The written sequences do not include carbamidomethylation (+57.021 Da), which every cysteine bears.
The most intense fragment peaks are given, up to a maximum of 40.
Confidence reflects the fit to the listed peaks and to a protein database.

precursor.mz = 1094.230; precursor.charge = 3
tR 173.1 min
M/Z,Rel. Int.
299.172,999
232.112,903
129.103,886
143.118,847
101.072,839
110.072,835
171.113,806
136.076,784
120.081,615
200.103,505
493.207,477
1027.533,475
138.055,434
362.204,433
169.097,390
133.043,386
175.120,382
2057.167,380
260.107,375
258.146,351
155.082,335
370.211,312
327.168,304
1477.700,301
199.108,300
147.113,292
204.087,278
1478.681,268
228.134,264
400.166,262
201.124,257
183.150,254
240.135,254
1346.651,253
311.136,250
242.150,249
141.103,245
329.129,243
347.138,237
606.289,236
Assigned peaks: 147.113 [y(1) +K] | 362.204 [y(3) +SQ] | 171.113 [b(2) +AV] | 299.172 [b(3) +Q] | 370.211 [b(4) +A] | 129.103 [y(1)-H2O] | 258.146 [y(2)-NH3] | 143.118 [a(2)] | 101.072 [Imm-Q]
Potential peptides:
  AVQAQGGESQQEAQRLQAQLNELQAQLSQK with an M+1 precursor | toss-up
Measured neutral mass: 3279.668 Da (M+1 peak)

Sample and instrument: In terms of species, the sample is from Homo sapiens. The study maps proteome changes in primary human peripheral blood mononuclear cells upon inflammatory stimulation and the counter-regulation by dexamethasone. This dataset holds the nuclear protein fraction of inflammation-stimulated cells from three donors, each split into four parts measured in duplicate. Recorded for this sample: material: peripheral blood mononuclear cells; treatment: inflammatory stimulation; extract: nuclear proteins; method: Q Exactive LC-MS/MS. Protease for the digest: trypsin. Fragmentation type: HCD.